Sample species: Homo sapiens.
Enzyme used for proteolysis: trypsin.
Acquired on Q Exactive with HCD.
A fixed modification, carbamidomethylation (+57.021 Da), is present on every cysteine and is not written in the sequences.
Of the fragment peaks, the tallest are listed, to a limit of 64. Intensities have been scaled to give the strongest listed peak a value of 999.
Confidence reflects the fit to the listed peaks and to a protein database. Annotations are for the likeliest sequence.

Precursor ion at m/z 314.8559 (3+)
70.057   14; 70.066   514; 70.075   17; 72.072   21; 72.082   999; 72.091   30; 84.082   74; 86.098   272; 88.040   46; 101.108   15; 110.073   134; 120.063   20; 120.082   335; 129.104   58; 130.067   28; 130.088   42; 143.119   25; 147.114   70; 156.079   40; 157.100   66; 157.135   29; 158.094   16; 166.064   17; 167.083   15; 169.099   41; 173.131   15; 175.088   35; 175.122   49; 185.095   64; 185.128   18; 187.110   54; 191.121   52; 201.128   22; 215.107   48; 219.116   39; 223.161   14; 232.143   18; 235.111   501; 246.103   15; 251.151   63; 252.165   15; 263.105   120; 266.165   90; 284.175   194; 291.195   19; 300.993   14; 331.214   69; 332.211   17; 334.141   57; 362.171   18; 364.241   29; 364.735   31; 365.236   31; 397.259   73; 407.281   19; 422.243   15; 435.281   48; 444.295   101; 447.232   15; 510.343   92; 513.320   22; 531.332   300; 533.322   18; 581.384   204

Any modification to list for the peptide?
None to report.

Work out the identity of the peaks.
Imm-V 72.082 | Imm-K-NH3 84.082 | Imm-L/I 86.098 | Imm-D 88.040 | Imm-K 101.108 | Imm-H 110.073 | Imm-F 120.082 | y(1)-H2O 129.104 | y(1)-NH3 130.088 | y(1) 147.114 | int. AL-CO 157.135 | int. AL 185.128 | a(2) 187.110 | int. FA-CO 191.121 | b(2) 215.107 | int. FA 219.116 | int. DF-CO 235.111 | int. IH 251.151 | int. DF 263.105 | y(2)-H2O 266.165 | y(2) 284.175 | y(5)++ 291.195 | int. DFA 334.141 | b(3) 362.171 | y(3) 397.259 | y(7)++ 422.243 | y(4) 510.343 | y(5) 581.384

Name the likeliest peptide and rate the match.
* VDFALIHK - very high, 99%

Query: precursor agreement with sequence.
The calculated m/z equals 314.8518; accordingly, the error equals +13.1 ppm.

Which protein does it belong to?
Ribose-phosphate pyrophosphokinase 1 (PRPS1, P60891), residues 187 to 194; it is shared, with other genes numbering 1.

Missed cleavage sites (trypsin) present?
Count: 0.

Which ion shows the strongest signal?
m/z 72.082 is assigned as Imm-V, that is, the immonium ion of valine.